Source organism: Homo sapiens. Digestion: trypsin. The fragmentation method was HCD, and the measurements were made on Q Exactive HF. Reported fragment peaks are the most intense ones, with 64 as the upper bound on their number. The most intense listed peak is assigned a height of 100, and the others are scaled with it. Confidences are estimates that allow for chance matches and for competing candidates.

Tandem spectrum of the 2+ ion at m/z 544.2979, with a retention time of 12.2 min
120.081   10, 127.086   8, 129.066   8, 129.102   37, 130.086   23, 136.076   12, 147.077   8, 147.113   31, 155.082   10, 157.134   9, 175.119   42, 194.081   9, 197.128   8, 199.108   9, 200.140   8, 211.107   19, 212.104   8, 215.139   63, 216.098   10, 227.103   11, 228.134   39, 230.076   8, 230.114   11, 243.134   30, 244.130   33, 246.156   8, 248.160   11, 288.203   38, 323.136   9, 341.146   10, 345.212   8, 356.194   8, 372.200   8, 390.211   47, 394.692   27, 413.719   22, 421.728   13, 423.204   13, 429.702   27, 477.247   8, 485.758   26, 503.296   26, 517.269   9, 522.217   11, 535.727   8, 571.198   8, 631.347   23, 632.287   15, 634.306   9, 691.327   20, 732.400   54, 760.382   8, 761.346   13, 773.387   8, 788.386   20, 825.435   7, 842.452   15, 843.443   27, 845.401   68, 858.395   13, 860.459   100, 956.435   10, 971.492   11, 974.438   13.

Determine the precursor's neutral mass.
M = (m/z − 1.00728) × 2 = 1086.581 Da.

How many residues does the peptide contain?
10 residues in total.

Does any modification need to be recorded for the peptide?
Negative.

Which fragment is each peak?
175.12  y1
200.14  a2
211.11  b2-NH3
216.10  int GSA
228.13  b2
246.16  y2
356.19  b3
372.20  y4-H2O
390.21  y4
421.73  y8-H2O^2
485.76  y9-H2O^2
503.30  y5
631.35  y6
732.40  y7
843.44  y8-NH3
860.46  y8
971.49  y9-NH3

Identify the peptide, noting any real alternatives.
1) VQQTQIGSAR [0.99]

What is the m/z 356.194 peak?
m/z 356.194 is b3: the first 3 residues (VQQ), charge 1+.

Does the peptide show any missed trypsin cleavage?
None.

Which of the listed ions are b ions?
b2 and b3.